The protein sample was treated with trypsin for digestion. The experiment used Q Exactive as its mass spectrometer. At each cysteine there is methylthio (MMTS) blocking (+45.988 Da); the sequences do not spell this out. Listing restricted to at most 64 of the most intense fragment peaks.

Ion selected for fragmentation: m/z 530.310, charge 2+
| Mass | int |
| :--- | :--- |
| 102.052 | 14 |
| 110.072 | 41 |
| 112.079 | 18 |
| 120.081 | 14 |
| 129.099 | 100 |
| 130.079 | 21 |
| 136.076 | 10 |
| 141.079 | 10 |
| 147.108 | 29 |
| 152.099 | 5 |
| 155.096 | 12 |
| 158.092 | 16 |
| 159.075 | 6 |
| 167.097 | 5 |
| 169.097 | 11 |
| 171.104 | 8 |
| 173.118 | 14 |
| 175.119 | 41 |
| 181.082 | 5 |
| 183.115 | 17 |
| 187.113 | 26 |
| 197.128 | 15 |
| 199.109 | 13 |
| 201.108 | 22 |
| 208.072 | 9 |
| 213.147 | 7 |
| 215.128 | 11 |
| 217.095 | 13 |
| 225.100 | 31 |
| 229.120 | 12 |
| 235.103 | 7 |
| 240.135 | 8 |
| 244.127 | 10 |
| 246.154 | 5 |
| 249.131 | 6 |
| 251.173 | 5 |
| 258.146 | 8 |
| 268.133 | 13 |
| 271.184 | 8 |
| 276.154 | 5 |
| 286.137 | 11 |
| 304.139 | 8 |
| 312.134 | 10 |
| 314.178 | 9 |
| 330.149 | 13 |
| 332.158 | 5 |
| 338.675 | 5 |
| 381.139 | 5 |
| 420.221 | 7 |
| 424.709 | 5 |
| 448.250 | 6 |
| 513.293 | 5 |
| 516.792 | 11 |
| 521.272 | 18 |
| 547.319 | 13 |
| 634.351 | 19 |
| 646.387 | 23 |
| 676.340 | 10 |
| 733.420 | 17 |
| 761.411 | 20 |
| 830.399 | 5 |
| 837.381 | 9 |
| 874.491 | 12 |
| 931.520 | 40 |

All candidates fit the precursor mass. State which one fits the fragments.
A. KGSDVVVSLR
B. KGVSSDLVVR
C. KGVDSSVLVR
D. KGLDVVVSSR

D
Ion matches (b and y): 4 for A, 3 for B, 4 for C and 7 for D.

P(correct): 0.99
Ion assignments: 175.119 is y1+ | 448.250 is y4+ | 547.319 is y5+ | 646.387 is y6+ | 761.411 is y7+ | 874.491 is y8+ | 931.520 is y9+ | 158.092 is y1-NH3+ | 332.158 is y3-NH3+ | 169.097 is b2-NH3+ | 286.137 is internal GLD